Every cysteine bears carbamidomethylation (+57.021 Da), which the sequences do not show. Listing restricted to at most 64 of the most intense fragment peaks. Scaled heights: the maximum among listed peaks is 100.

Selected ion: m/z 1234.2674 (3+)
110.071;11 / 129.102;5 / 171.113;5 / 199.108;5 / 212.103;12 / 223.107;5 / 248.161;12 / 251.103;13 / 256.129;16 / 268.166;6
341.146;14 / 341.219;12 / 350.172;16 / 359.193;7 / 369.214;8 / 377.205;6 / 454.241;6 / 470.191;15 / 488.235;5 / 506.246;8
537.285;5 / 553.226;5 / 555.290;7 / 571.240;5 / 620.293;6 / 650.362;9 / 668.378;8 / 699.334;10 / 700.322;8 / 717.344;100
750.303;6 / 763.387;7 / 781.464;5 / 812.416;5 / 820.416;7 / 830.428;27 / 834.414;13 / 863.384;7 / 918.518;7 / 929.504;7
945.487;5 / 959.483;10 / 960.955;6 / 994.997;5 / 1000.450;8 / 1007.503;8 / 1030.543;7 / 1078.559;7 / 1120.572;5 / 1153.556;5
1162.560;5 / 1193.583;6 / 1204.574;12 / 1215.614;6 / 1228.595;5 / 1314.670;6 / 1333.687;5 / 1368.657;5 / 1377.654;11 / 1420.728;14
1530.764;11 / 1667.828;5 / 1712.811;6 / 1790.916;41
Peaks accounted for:
* 717.344 = y6
* 830.428 = y7
* 256.129 = b3
* 350.172 = y6-H2O++
* 470.191 = int. PNEE
* 341.146 = int. PNE
* 834.414 = b14++
* 248.161 = y2
* 341.219 = a4
* 212.103 = int. PN
* 1530.764 = b13
* 110.071 = imm. H
* 1377.654 = b24-H2O++
* 699.334 = y6-H2O
* 959.483 = b16++
* 650.362 = b6-H2O
* 369.214 = b4
* 668.378 = b6
* 700.322 = y6-NH3
* 506.246 = y4
* 929.504 = y8
* 1078.559 = b9
* 359.193 = y3-H2O
* 555.290 = b5
* 1030.543 = y9
* 918.518 = b8
* 377.205 = y3
* 268.166 = int. PGI
* 1314.670 = b11
* 960.955 = y17++
* 1215.614 = b10
* 620.293 = y5
* 1712.811 = y15
* 571.240 = int. PNEET
* 1153.556 = b20++
* 129.102 = y1-H2O
* 1667.828 = b14
* 199.108 = b2
* 994.997 = b17++
* 171.113 = a2
* 1228.595 = precursor-NH3+++
* 781.464 = b7
* 812.416 = y7-H2O
* 488.235 = y4-H2O
* 537.285 = b5-H2O
Proposed sequence: TPGIWLLHCHVTDHIHAGMETTYTVLPNEETK (prob. 99%)
Mods: only the fixed ones | Elemental formula: C164H250N44O50S2 | Monoisotopic mass: 3699.7814 Da | Precursor mass error: -0.3 ppm | Matched intensity: 74% | Bonds covered: 24 of 31 | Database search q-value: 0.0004 | From protein: Ceruloplasmin (LOC113918504, A0A6J2CG19) | Species: Zalophus californianus

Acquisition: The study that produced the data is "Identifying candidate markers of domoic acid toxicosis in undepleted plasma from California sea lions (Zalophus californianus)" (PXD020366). Derived from Zalophus californianus. Experimental condition: material: plasma, undepleted. Digestion of the proteins employed trypsin. Instrument used: Orbitrap Fusion Lumos.